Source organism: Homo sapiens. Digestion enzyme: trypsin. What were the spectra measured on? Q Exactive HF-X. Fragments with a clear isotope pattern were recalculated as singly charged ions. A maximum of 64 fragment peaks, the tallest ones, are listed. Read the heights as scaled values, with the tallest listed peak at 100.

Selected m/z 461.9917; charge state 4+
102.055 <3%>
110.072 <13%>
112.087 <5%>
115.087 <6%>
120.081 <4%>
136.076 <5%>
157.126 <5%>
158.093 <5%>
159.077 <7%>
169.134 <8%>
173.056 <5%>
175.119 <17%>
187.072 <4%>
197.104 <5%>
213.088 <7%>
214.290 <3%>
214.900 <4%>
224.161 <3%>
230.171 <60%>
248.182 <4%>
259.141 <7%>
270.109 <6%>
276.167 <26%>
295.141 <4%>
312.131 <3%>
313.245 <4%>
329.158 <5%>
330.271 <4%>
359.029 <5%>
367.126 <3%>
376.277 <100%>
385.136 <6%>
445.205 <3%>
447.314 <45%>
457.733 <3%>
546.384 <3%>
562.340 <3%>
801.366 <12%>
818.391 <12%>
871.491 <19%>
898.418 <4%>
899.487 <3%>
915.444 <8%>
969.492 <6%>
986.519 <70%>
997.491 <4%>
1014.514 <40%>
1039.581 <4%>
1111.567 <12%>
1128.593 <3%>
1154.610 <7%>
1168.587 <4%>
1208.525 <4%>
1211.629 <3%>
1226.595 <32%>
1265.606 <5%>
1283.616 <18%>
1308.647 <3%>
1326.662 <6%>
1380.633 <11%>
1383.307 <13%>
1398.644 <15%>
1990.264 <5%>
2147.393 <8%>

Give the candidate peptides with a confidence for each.
DGRFEGRPVPDGDAK[TMT6plex], probability 0.99

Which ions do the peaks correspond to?
376.277  y1+
447.314  y2+
224.161  y2++
562.340  y3+
173.056  b2+
329.158  b3+
818.391  b7+
915.444  b8+
1014.514  b9+
1111.567  b10+
1226.595  b11+
1283.616  b12+
1398.644  b13+
312.131  b3-NH3+
801.366  b7-NH3+
898.418  b8-NH3+
997.491  b9-NH3+
1265.606  b12-H2O+
1380.633  b13-H2O+
986.519  a9+
457.733  precursor-NH3++++
159.077  int EG-CO
187.072  int EG
213.088  int PD
270.109  int PDG
385.136  int PDGD
102.055  imm E
112.087  imm R-NH3
120.081  imm F
230.171  whole tag

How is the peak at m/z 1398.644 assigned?
The identity of the m/z 1398.644 peak is b13+: the first 13 residues (DGRFEGRPVPDGD), charge 1+.